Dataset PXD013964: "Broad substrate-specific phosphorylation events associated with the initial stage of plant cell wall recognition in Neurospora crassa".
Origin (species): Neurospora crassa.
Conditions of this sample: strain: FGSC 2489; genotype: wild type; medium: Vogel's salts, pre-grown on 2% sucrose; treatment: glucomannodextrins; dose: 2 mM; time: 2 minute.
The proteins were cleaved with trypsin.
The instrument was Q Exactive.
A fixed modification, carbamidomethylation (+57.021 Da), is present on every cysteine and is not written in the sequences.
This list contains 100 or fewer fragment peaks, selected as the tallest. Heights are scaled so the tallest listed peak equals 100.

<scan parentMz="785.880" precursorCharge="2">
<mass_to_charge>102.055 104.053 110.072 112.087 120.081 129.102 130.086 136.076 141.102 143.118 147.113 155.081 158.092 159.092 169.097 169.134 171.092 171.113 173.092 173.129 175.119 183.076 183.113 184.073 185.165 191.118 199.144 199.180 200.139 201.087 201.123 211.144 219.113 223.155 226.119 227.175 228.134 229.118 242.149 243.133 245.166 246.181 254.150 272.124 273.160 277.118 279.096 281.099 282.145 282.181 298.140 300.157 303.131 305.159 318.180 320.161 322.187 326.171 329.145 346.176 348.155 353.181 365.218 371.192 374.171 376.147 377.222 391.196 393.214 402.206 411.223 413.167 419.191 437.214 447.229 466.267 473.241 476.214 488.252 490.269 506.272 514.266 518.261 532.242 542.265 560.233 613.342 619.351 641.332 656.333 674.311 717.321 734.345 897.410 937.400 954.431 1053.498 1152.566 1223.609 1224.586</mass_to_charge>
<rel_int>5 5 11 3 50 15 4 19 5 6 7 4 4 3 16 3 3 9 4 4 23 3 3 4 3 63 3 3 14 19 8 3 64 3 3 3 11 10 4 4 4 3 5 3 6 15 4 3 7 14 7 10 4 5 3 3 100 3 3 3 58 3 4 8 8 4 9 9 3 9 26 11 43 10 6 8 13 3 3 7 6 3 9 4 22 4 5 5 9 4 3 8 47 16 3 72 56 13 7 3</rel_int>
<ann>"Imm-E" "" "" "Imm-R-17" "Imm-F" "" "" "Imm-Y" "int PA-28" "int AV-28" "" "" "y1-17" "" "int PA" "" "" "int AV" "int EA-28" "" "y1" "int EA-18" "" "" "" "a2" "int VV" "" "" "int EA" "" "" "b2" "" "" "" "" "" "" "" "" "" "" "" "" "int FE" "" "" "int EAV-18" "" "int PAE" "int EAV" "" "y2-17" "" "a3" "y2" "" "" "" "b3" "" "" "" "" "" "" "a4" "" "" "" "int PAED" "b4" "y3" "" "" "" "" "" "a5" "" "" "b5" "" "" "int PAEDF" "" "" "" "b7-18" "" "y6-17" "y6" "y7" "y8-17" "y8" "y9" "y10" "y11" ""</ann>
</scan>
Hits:
#1 AFEAVVGYPAEDFR [secure, 99%]
Chemical formula: C73H103N17O22 | Matched intensity: 70% | Species: Neurospora crassa